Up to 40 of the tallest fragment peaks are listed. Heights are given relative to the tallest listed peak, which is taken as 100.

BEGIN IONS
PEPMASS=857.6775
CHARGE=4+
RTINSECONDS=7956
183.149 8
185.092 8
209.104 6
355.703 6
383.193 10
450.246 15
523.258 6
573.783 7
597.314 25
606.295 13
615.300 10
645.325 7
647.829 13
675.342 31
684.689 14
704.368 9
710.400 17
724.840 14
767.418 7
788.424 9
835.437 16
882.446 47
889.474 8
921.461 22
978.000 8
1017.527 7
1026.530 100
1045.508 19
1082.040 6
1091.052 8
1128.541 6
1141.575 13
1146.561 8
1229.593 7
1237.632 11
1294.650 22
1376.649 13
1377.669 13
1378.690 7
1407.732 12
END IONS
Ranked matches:
#1 HAGAIFLGDYTTEPLGDYVLGPNHTLPTGGSTR, 0.99
Modified residues: none
Chemical formula: C153H231N41O49
Calculated monoisotopic mass: 3426.6844 Da
Explained intensity: 89%
Backbone bonds with an ion: 20 of 32
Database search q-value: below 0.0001
Protein match: Histidinol dehydrogenase (hisD, O66976)
Residues: 341-373
Taxon: Aquifex aeolicus
Annotated peaks: b2+ = 209.10, b7++ = 355.70, internal PLGD = 383.19, b5+ = 450.25, b10++ = 523.26, b11++ = 573.78, b6+ = 597.31, b12-H2O++ = 615.30, internal PLGDYV = 645.33, y13++ = 647.83, y7+ = 675.34, y20+++ = 684.69, y14++ = 704.37, b7+ = 710.40, b8+ = 767.42, y8+ = 788.42, y16++ = 835.44, b9+ = 882.45, y9+ = 889.47, y18++ = 921.46, y19++ = 978.00, y20-H2O++ = 1017.53, y10+ = 1026.53, b10+ = 1045.51, y21-H2O++ = 1082.04, y21++ = 1091.05, b11-H2O+ = 1128.54, y22++ = 1141.58, b11+ = 1146.56, b12-H2O+ = 1229.59, y12+ = 1237.63, y13+ = 1294.65, b13+ = 1376.65, y14+ = 1407.73

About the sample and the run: In terms of species, the sample is from Aquifex aeolicus. Conditions of this sample: strain: VF5; material: cells; medium: SME mineral medium with thiosulfate under H2/CO2; time: late exponential phase; extract: total protein extract (5% SDS), S-Trap digestion. Cleaved with trypsin. Instrument and fragmentation method: Q Exactive, HCD.